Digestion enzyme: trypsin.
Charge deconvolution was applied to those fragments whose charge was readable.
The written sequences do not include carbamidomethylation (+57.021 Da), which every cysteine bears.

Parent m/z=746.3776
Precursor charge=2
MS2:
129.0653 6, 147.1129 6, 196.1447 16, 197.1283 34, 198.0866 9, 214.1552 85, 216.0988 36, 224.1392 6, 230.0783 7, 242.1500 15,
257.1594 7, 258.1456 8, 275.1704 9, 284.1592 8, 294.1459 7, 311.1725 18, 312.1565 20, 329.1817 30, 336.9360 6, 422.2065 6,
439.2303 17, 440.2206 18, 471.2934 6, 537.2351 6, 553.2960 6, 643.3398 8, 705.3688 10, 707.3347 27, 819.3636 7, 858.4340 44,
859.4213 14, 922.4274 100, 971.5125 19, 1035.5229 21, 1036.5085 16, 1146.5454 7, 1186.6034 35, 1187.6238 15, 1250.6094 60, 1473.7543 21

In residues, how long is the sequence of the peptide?
13 residues.

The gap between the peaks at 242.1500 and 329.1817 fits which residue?
Spacing 87.0317 -> serine (S), residue mass 87.0320.

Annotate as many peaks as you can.
y1+: 147.1129
y2+: 275.1704
y4+: 537.2351
y6+: 707.3347
y8+: 922.4274
y9+: 1035.5229
y11+: 1250.6094
b2+: 242.1500
b3+: 329.1817
y2-H2O+: 257.1594
y2-NH3+: 258.1456
y6-CH4SO+: 643.3398
y8-CH4SO+: 858.4340
y9-CH4SO+: 971.5125
y10-NH3+: 1146.5454
y11-CH4SO+: 1186.6034
b2-H2O+: 224.1392
b3-H2O+: 311.1725
b3-NH3+: 312.1565
b4-H2O+: 439.2303
b4-NH3+: 440.2206
b5-NH3+: 553.2960
a2+: 214.1552
int SQ-H2O: 198.0866
int SQ: 216.0988

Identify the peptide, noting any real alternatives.
QISQISQGLM[+15.9949]DQK
Est. probability: 0.99

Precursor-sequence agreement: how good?
Against the calculated m/z of 746.3772, the error is +0.5 ppm.